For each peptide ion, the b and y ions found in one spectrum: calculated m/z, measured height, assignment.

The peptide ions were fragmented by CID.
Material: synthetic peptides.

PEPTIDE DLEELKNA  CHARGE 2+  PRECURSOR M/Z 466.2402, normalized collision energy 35
204.098	220	y2
229.118	490	b2
332.193	360	y3
352.185	140	y6(2+)
358.161	270	b3
364.695	40	b6(2+)
408.727	140	y7(2+)
421.716	659	b7(2+)
445.277	440	y4
487.203	240	b4
574.320	609	y5
600.288	559	b5
703.362	999	y6
728.383	410	b6
842.425	280	b7

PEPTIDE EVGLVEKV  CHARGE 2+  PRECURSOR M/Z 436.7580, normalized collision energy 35
229.118	60	b2
246.181	130	y2
322.703	50	y6(2+)
375.224	500	y3
378.219	30	b7(2+)
399.224	40	b4
474.292	999	y4
498.292	10	b5
587.376	20	y5
627.335	10	b6
644.398	220	y6
743.466	20	y7
755.430	40	b7

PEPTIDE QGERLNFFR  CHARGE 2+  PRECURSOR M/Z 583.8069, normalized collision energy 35
175.119	263	y1
322.187	158	y2
423.217	53	b7(2+)
426.746	999	y6(2+)
469.256	263	y3
471.231	105	b4
491.267	53	y7(2+)
519.778	105	y8(2+)
696.383	421	y5
698.358	105	b6
845.426	263	b7
992.495	631	b8

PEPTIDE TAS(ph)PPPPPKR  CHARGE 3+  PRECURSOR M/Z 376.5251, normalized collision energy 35
173.092	420	b2
175.119	80	y1
200.637	10	y3(2+)
249.163	50	y4(2+)
297.690	240	y5(2+)
303.214	40	y2
340.090	130	b3
346.216	250	y6(2+)
394.742	999	y7(2+)
400.267	100	y3
437.143	30	b4
477.228	50	b9(2+)
478.242	759	y8(2+)
497.319	110	y4
513.760	100	y9(2+)
534.196	40	b5
594.372	120	y5
691.425	10	y6

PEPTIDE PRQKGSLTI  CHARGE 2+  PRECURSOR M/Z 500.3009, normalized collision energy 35
233.150	210	y2
254.161	130	b2
284.172	30	b5(2+)
327.688	40	b6(2+)
346.234	20	y3
382.220	50	b3
384.230	480	b7(2+)
434.754	999	b8(2+)
451.775	50	y8(2+)
510.315	190	b4
567.336	70	b5
618.382	30	y6
654.368	70	b6
746.441	30	y7
767.452	390	b7
868.500	10	b8